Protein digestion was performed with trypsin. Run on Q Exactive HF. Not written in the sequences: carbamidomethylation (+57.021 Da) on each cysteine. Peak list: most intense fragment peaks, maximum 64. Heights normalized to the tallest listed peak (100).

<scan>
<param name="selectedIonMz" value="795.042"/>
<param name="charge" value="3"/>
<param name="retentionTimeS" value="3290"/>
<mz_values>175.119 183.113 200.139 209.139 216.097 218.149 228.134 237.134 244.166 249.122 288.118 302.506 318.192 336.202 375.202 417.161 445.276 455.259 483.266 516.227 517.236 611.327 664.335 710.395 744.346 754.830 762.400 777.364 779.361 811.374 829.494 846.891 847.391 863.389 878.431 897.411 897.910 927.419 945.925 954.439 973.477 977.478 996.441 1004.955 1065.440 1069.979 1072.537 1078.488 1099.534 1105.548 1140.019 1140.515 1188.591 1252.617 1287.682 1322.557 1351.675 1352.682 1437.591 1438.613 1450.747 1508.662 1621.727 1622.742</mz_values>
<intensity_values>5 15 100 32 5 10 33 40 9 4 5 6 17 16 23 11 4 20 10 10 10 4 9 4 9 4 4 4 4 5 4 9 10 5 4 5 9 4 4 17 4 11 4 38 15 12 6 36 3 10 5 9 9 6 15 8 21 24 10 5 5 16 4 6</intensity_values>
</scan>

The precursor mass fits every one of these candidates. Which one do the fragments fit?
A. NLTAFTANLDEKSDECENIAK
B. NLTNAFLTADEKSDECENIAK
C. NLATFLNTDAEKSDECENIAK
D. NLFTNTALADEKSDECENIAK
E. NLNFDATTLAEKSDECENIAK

Option: D; peptide: NLFTNTALADEKSDECENIAK.

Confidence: confident, 99%
Peak assignments: 200.139 a2, 216.097 internal TN, 218.149 y2, 228.134 b2, 249.122 internal FT, 375.202 b3, 445.276 y4, 754.830 y13 2+, 811.374 y14 2+, 846.891 y15 2+, 847.391 y15 2+ isotope, 863.389 y7, 897.411 y16 2+, 897.910 y16 2+ isotope, 945.925 y17-NH3 2+, 954.439 y17 2+, 996.441 y18-NH3 2+, 1004.955 y18 2+, 1065.440 y9, 1069.979 y19-NH3 2+, 1078.488 y19 2+, 1437.591 y12, 1508.662 y13, 1621.727 y14, 1622.742 y14 isotope
Another precursor seems to contribute: HVVFGAVVDGM[+15.9949]DVVK (2+), giving 237.134 b2, 336.202 b3, 483.266 b4, 611.327 b6, 664.335 y6, 710.395 b7, 779.361 y7, 878.431 y8, 1105.548 y11, 1252.617 y12, 1450.747 y14